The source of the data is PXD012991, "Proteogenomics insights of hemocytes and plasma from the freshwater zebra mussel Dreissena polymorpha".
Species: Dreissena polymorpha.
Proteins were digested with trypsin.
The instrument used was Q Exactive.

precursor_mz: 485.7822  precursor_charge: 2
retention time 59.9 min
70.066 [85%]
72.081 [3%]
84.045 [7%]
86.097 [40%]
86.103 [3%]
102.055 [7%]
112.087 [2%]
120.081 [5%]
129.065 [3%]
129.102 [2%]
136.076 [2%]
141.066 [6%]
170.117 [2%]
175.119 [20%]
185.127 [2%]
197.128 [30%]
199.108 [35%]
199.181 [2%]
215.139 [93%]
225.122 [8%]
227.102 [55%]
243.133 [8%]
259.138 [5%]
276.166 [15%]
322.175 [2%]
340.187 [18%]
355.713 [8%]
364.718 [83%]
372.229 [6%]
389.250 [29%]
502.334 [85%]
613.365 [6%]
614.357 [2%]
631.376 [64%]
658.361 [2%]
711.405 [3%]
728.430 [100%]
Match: ELPELLTR (prob. 0.99)
Modified residues: none | Theoretical neutral mass: 969.5495 Da | Organism: Dreissena polymorpha | Order taken from the database: E1-L2
Annotated peaks: y1 (175.119), y2 (276.166), y3 (389.250), y4 (502.334), y5 (631.376), y6 (728.430), y6^2+ (364.718), b2 (243.133), b3 (340.187), y2-NH3 (259.138), y5-H2O (613.365), y6-NH3 (711.405), y6-H2O^2+ (355.713), b2-H2O (225.122), b3-H2O (322.175), a1 (102.055), a2 (215.139), internal PE-CO (199.108), internal PE (227.102), immonium P (70.066), immonium E-H2O (84.045), immonium L/I (86.097), immonium R-NH3 (112.087)